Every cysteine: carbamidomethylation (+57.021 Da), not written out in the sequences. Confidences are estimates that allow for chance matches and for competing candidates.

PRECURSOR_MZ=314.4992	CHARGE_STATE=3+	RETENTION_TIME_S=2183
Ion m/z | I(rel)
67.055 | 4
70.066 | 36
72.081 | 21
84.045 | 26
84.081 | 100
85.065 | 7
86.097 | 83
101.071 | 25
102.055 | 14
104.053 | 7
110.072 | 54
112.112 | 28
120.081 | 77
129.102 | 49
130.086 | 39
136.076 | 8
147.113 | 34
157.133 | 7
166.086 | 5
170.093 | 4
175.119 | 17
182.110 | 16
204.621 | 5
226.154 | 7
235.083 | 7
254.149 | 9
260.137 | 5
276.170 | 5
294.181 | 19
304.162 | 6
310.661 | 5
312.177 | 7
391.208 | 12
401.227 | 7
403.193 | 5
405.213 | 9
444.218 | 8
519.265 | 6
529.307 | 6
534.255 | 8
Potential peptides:
  FSREQFK [probable, 95%]
Calculated mass: 940.4767 Da; Backbone bonds with an ion: 3 of 6; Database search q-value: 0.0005; Protein match: Talin rod domain-containing protein 1 (Tlnrd1, Q9ERE8); Protein positions: 209-215; Measured neutral mass: 940.476 Da
Explained peaks: immonium E-H2O (84.045); immonium K-NH3 (84.081); immonium Q (101.071); immonium E (102.055); immonium F (120.081); y1-H2O (129.102); y1-NH3 (130.086); y1 (147.113); y2-H2O (276.170); y2 (294.181); b3 (391.208); y3-NH3 (405.213); y4-NH3 (534.255)

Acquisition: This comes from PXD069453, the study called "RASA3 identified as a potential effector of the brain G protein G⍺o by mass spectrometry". The sample analysed here came from Mus musculus. Experimental condition: material: whole brain lysate immunoprecipitate; treatment: anti-Gαo IP, GTPγS; dose: 100 µM nucleotide; extract: gel plug in-gel tryptic digest. Peptides were generated by digestion with trypsin. Instrument used: Q Exactive Plus.